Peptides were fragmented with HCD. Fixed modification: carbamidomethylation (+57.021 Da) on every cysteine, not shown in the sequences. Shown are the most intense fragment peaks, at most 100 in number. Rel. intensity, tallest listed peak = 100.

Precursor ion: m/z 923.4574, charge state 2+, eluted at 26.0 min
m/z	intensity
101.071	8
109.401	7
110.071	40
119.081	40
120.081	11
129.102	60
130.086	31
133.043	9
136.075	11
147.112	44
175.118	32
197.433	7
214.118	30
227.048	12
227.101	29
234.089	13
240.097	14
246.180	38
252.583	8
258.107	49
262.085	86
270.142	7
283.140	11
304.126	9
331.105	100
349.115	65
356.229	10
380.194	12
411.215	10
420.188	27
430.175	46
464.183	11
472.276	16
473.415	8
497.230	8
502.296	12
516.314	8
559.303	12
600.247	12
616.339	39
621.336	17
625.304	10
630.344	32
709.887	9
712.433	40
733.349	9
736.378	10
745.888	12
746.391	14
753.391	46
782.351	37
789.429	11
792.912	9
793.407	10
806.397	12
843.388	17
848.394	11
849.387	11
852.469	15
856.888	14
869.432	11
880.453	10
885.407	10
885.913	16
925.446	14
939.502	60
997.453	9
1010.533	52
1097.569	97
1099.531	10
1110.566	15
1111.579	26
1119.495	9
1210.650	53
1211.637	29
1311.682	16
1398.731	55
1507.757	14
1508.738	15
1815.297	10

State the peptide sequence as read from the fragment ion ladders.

The uncharged mass of the precursor at m/z 923.4574 (2+) is 1844.900 Da.

Here is the y series, read from the C-terminus and starting from water plus a proton (19.018):
y1 147.112: +128.094 = K
y2 246.180: +99.068 = V
y ion 502.296: +256.116 = tentatively Q + Q
y ion 616.339: +114.043 = N
y ion 753.391: +137.052 = H
y ion 852.469: +99.078 = V
y ion 939.502: +87.033 = S
y ion 1010.533: +71.031 = A
y ion 1097.569: +87.036 = S
y ion 1210.650: +113.081 = L/I
y ion 1311.682: +101.032 = T
y ion 1398.731: +87.049 = S
Subtract the last y ion from the whole peptide (MH+): 447.18 = an open gap

b ions read from the N-terminal end; the starting point is a proton (1.007):
b2 262.085: +261.078 = possibly C(+57.02) + T, or M(+15.99) + N
b3 349.115: +87.030 = S

From b 349.115, y 1398.731 and the neutral mass: 99.07 = V

Sequence with mass gaps: (261.078 Da)SVSTLSASVHN(256.116 Da)VK. Read L as L or I.

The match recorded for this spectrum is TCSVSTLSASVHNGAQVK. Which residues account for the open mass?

261.078 = TC[Carbamidomethyl] (calculated 261.078)
256.116 = GAQ (calculated 256.117)
The whole peptide comes to 1844.905 Da, against 1844.900 measured.

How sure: 0.99
Matched peaks: imm Q (101.071), imm H (110.071), y1-H2O (129.102), y1-NH3 (130.086), imm C(cam) (133.043), y1 (147.112), a2 (234.089), y2 (246.180), b2 (262.085), b3-H2O (331.105), b3 (349.115), y3-H2O (356.229), b4-H2O (430.175), y5 (502.296), y6 (616.339), y7-NH3 (736.378), y7 (753.391), y16++ (792.912), y16++ M+1 (793.407), y8 (852.469), y9 (939.502), y10 (1010.533), y11 (1097.569), y12 (1210.650), y13 (1311.682), y14 (1398.731)